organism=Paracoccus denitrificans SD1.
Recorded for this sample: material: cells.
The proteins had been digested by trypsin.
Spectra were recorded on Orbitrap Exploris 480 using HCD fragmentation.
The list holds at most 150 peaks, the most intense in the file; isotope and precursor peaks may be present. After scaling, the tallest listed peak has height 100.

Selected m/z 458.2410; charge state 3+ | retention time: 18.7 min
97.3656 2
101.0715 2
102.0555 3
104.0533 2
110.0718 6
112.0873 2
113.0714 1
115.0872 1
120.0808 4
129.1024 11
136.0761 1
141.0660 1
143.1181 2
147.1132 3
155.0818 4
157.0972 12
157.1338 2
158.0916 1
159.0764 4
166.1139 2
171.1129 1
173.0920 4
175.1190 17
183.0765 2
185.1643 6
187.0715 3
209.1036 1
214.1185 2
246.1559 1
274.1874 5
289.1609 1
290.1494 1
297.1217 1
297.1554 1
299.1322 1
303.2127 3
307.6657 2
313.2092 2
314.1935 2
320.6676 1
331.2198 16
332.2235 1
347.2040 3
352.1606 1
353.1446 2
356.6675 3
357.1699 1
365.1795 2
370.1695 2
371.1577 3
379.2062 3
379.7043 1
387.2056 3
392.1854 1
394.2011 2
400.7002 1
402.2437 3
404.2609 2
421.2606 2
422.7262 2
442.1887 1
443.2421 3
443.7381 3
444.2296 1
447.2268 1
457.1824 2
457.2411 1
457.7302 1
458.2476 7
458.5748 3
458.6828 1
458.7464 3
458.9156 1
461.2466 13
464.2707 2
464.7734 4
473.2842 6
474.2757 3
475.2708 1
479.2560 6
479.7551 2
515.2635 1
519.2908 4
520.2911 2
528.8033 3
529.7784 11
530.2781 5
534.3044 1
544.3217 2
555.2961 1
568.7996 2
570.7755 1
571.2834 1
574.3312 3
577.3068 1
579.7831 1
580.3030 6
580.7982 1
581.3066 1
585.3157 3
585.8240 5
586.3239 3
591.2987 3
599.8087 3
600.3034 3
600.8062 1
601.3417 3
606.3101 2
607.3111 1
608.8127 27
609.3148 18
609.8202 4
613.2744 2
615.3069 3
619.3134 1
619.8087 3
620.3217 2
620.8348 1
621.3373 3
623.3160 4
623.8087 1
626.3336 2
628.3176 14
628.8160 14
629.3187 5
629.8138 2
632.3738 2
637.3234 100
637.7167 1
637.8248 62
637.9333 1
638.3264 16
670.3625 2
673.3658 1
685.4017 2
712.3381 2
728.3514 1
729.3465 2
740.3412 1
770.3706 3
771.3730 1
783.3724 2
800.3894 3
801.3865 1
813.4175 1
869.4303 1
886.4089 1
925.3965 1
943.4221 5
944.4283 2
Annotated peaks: 175.1190: y1; 331.2198: y2; 166.1139: y2(2+); 320.6676: y5(2+); 394.2011: y6(2+); 443.7381: y7(2+); 479.2560: y8(2+); 529.7784: y9(2+); 580.3030: y10(2+); 387.2056: y10(3+); 608.8127: y11(2+); 637.3234: y12(2+); 157.0972: b2; 214.1185: b3; 158.0916: y1-NH3; 313.2092: y2-H2O; 314.1935: y2-NH3; 770.3706: y6-NH3; 869.4303: y7-NH3; 600.3034: y11-NH3(2+); 628.3176: y12-H2O(2+); 297.1554: b4-H2O; 129.1024: a2; 141.0660: internal GT-H2O; 143.1181: internal AV-CO; 155.0818: internal TA-H2O; 159.0764: internal GT; 171.1129: internal AV; 173.0920: internal TA; 457.1824: internal FGHD; 110.0718: imm H; 112.0873: imm R-NH3; 120.0808: imm F; 332.2235: y2+i; 479.7551: y8(2+)+i; 530.2781: y9(2+)+i; 600.8062: y11-NH3(2+)+i; 609.3148: y11(2+)+i; 609.8202: y11(2+)+2i; 628.8160: y12-H2O(2+)+i; 629.3187: y12-H2O(2+)+2i; 637.8248: y12(2+)+i; 638.3264: y12(2+)+2i; 771.3730: y6-NH3+i
Shortlist:
#1 VGGTTAVFGHDRR, 0.99
Modifications: none | Molecular formula: C58H93N21O18 | Theoretical neutral mass: 1371.7007 Da | Matched intensity: 64% | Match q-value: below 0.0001 | Protein match: 3-deoxy-manno-octulosonate cytidylyltransferase (Pden_2299, A1B4E6) | Protein positions: 153-165 | Organism: Paracoccus denitrificans | Neutral mass: 1371.701 Da | Stretches of unproven order: G9-D11
Apparently also in the isolation window: KDRVDDALNATR [z=3] - 347.2040: y3; 461.2466: y4; 574.3312: y5; 800.3894: b7